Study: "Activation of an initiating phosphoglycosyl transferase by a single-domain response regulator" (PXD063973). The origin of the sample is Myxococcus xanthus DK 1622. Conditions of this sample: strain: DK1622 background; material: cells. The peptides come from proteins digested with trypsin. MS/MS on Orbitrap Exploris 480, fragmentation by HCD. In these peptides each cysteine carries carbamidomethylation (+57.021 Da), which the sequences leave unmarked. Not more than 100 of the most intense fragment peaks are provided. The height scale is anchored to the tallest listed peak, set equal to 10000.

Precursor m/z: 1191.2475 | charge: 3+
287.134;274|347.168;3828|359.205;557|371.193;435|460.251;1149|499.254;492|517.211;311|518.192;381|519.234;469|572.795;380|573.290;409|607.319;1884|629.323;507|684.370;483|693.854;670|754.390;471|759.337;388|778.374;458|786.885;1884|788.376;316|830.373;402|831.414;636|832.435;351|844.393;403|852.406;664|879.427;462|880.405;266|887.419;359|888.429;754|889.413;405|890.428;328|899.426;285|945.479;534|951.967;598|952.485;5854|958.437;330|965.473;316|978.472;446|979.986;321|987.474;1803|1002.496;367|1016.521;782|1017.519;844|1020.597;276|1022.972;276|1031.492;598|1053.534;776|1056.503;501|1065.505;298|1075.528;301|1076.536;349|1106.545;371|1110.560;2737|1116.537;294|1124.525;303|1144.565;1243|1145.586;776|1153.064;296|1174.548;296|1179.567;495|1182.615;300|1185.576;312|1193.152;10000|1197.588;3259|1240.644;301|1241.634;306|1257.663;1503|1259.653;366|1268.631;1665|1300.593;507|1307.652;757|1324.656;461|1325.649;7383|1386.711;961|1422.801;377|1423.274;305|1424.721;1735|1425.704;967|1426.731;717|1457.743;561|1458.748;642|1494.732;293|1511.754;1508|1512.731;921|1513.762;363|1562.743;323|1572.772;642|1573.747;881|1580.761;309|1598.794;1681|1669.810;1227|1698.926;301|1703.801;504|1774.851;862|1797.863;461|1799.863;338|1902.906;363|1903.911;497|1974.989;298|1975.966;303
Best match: AALDQGKFNAQIEADMAQASSVGASGTPTFFIN[+0.9840]GR [fairly confident]
Chemical formula: C154H239N43O53S; Precursor mass error: +4.4 ppm; Share of listed intensity explained: 65%; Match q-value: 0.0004; Organism: Myxococcus xanthus; Order not fixed by the main ion series: A1-D4, G6-K7, F8-N9, P28-T29, N33-R35
Labelled peaks:
mz,ion
287.13,internal QAS
347.17,y3
371.19,b4
460.25,y4
499.25,b5
572.80,b11++
607.32,y5
629.32,b12++
684.37,b7
693.85,b13++
754.39,y6
778.37,b15-NH3++
786.89,b15++
852.41,b16++
879.43,b17-NH3++
890.43,y18-H2O++
945.48,b9
951.97,b18++
952.49,y8
978.47,b19-H2O++
987.47,b19++
1016.52,b10
1017.52,b10 M+1
1053.53,y9
1065.51,b21-H2O++
1110.56,y10
1144.57,b11
1179.57,y11-H2O
1185.58,prec-NH3+++
1197.59,y11
1240.64,b12-NH3
1257.66,b12
1268.63,y12
1307.65,y13-H2O
1325.65,y13
1386.71,b13
1424.72,y14
1457.74,b14
1458.75,b14 M+1
1494.73,y15-NH3
1511.75,y15
1572.77,b15
1580.76,y16-H2O
1598.79,y16
1669.81,y17
1703.80,b16
1774.85,b17
1797.86,y18
1902.91,b18
1903.91,b18 M+1